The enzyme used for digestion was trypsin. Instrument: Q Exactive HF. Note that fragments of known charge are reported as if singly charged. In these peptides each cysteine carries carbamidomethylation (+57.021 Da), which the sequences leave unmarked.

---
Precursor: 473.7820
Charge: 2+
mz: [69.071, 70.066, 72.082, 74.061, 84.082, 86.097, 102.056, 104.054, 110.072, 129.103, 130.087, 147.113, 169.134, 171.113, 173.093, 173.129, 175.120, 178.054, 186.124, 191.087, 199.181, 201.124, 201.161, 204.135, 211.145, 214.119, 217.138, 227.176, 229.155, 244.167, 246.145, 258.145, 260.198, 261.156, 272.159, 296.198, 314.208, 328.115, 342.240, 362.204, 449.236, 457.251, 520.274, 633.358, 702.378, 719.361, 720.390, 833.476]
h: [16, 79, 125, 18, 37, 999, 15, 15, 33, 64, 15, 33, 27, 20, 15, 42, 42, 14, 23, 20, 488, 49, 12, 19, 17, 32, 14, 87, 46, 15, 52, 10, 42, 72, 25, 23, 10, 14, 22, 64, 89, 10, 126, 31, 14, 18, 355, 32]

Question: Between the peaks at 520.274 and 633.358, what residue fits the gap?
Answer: The two peaks differ by 113.084; this matches leucine or isoleucine (L/I), residue mass 113.084.

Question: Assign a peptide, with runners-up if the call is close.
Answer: IISIASTGGK - confident, 99%

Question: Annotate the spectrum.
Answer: 74.06 = immonium T, 84.08 = immonium K-NH3, 86.10 = immonium L/I, 129.10 = y1-H2O, 130.09 = y1-NH3, 147.11 = y1, 173.13 = internal IS-CO, 186.12 = y2-H2O, 199.18 = a2, 201.12 = internal IS, 204.14 = y2, 227.18 = b2, 261.16 = y3, 272.16 = internal SIA, 296.20 = b3-H2O, 314.21 = b3, 362.20 = y4, 449.24 = y5, 520.27 = y6, 633.36 = y7, 702.38 = y8-H2O, 720.39 = y8, 833.48 = y9

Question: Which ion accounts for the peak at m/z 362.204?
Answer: The ion at m/z 362.204 is y4, corresponding to the last 4 residues (TGGK), charge 1+.